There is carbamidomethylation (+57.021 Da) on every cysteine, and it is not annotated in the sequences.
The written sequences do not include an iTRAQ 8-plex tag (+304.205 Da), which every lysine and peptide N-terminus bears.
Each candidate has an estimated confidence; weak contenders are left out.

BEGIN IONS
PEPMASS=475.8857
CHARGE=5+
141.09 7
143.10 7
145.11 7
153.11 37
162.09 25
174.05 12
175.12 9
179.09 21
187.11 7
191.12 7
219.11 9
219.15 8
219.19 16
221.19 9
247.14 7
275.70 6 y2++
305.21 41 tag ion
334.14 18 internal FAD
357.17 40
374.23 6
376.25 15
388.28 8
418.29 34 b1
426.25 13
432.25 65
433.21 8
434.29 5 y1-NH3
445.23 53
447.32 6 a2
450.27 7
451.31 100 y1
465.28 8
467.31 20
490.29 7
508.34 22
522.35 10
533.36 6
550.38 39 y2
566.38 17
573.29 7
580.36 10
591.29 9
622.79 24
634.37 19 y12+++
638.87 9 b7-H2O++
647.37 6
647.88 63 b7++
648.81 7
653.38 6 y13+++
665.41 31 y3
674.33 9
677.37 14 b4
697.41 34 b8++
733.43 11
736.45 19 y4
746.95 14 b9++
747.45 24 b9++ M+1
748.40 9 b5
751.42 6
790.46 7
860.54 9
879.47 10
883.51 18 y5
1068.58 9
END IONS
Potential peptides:
#1 IGSDANKVVFADVK (confidence 99%)
Calculated monoisotopic mass: 2374.3988 Da | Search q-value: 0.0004 | Protein match: Uncharacterized protein (PTTT1_LOCUS39335, A0A8J9X6U3)

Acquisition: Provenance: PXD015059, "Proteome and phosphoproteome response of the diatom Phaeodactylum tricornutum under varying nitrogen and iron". The specimen is from Phaeodactylum tricornutum. Experimental condition: material: cells. Digested with trypsin. Note that the instrument was LTQ Orbitrap Velos.